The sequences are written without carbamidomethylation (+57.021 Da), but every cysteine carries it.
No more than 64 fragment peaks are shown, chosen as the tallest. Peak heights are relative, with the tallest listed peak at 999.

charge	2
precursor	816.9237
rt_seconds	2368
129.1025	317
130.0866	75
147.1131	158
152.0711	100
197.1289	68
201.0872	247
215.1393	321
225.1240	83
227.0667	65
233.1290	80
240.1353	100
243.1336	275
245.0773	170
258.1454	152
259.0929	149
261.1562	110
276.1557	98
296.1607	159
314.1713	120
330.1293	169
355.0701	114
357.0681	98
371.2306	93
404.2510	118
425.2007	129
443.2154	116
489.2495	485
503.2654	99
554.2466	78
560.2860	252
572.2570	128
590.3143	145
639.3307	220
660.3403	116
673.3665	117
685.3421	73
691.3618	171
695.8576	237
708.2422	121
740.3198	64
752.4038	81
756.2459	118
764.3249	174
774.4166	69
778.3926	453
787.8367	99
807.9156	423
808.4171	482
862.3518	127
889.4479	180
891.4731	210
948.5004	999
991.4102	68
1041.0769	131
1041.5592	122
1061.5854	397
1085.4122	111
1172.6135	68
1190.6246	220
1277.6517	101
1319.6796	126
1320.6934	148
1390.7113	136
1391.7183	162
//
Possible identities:
  ELAEQ(deam)LGLSTGEKEK (confidence 0.99)
Mods: deamidation on Q5
Chemical formula: C69H117N17O28
Monoisotopic mass: 1631.8254 Da
Matched intensity: 68%
Bonds covered: 13 of 14
Protein's organism: Homo sapiens
Residues the ladder does not order: G11-E12
Explained peaks: 129.1025 -> y1-H2O, 130.0866 -> y1-NH3, 147.1131 -> y1, 201.0872 -> internal AE, 215.1393 -> a2, 225.1240 -> b2-H2O, 243.1336 -> b2, 258.1454 -> y2-H2O, 259.0929 -> internal EQ(deam), 276.1557 -> y2, 296.1607 -> b3-H2O, 314.1713 -> b3, 330.1293 -> internal AEQ(deam), 371.2306 -> internal LGLS, 404.2510 -> y3, 425.2007 -> b4-H2O, 443.2154 -> b4, 554.2466 -> b5-H2O, 572.2570 -> b5, 590.3143 -> y5, 660.3403 -> y12^2, 685.3421 -> b6, 691.3618 -> y6, 695.8576 -> y13^2, 752.4038 -> y14^2, 778.3926 -> y7, 807.9156 -> p-H2O^2, 808.4171 -> p-NH3^2, 891.4731 -> y8, 948.5004 -> y9, 1061.5854 -> y10, 1172.6135 -> y11-H2O, 1190.6246 -> y11, 1319.6796 -> y12, 1320.6934 -> y12 M+1, 1390.7113 -> y13, 1391.7183 -> y13 M+1

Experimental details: Species sampled: Homo sapiens. Digestion protease: trypsin. The method of fragmentation was HCD.